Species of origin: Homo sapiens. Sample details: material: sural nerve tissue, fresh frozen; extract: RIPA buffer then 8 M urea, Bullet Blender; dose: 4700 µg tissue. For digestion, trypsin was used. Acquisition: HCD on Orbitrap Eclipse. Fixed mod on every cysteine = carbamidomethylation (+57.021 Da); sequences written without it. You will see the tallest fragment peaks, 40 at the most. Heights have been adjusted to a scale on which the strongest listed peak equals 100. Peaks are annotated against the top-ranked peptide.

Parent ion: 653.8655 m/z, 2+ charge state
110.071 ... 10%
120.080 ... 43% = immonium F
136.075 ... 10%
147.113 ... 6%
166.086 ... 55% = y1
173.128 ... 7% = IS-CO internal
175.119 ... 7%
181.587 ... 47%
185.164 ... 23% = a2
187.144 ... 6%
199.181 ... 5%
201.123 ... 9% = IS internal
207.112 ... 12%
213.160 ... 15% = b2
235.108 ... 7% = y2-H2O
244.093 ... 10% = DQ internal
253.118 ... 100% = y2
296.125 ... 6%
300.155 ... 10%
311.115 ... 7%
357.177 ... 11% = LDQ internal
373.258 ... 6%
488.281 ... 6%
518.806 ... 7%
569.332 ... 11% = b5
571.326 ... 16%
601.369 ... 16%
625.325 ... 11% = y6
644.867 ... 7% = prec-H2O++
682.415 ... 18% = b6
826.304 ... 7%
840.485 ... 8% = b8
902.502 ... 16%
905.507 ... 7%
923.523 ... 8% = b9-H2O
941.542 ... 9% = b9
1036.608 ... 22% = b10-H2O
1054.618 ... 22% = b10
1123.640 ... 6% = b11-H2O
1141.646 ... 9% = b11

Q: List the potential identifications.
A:
1. VLLDQLGTTISF | almost certain